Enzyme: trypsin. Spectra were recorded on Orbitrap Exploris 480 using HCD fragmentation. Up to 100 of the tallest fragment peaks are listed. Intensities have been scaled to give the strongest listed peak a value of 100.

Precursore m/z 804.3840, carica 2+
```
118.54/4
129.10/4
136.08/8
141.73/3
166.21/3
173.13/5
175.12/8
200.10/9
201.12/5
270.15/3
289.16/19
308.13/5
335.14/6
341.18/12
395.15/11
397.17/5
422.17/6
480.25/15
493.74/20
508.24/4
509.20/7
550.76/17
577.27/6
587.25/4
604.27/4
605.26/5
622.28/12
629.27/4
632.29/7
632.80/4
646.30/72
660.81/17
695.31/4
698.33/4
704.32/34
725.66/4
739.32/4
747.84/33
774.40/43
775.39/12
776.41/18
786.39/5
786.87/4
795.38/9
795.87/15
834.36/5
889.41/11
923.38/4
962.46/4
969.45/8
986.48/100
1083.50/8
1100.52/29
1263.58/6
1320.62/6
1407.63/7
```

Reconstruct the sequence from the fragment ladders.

A neutral mass of 1606.753 Da follows from the precursor at m/z 804.3840 with charge 2+.

Starting from water plus a proton (19.018), the y series reads from the C-terminus:
y1 175.12: +156.10 = R
y2 289.16: +114.04 = N
y? 646.30: +357.14 = residues left unassigned
y? 774.40: +128.10 = K
y? 889.41: +115.01 = D
y? 986.48: +97.07 = P
y? 1100.52: +114.04 = N
y? 1263.58: +163.06 = Y
y? 1320.62: +57.04 = G
From the end of the y ladder to the whole peptide (MH+): 287.14 = a gap that fits M + R, or T + W (order open)

Series: b; read from: N-terminus; start: a proton (1.007):
b2 201.12: +200.11 = a gap that fits L/I + S, or T + V (order open)
b? 508.24: +307.12 = residues left unassigned
b? 622.28: +114.04 = N
b? 834.36: +212.08 = a gap that fits D + P (order open)
b? 962.46: +128.10 = K

From b 201.12, y 1320.62 and the neutral mass: 87.03 = S

The steps fix [gap 200.11]SGYNPDK[gap 357.14]NR, where a mass stands for residues that they leave open.

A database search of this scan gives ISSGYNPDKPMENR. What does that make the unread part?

Gap 200.11 -> IS (200.116)
Gap 357.14 -> PME (357.136)
The peptide's calculated mass is 1606.741 Da.

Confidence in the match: high
Fragment matches:
- 136.08: Y immonium
- 173.13: a2
- 175.12: y1
- 201.12: b2
- 270.15: b3-18
- 289.16: y2
- 308.13: internal-SGY
- 335.14: internal-GYN
- 341.18: internal-PDK
- 395.15: internal-SSGY
- 422.17: internal-SGYN
- 480.25: a5
- 493.74: y8(2+)
- 508.24: b5
- 550.76: y9(2+)
- 604.27: b6-18
- 605.26: b6-17
- 622.28: b6
- 629.27: y5-17
- 632.29: y10(2+)
- 646.30: y5
- 660.81: y11(2+)
- 695.31: y12-18(2+)
- 704.32: y12(2+)
- 739.32: y13-17(2+)
- 747.84: y13(2+)
- 774.40: y6
- 795.38: precursor-18(2+)
- 795.87: precursor-17(2+)
- 834.36: b8
- 889.41: y7
- 962.46: b9
- 969.45: y8-17
- 986.48: y8
- 1083.50: y9-17
- 1100.52: y9
- 1263.58: y10
- 1320.62: y11
- 1407.63: y12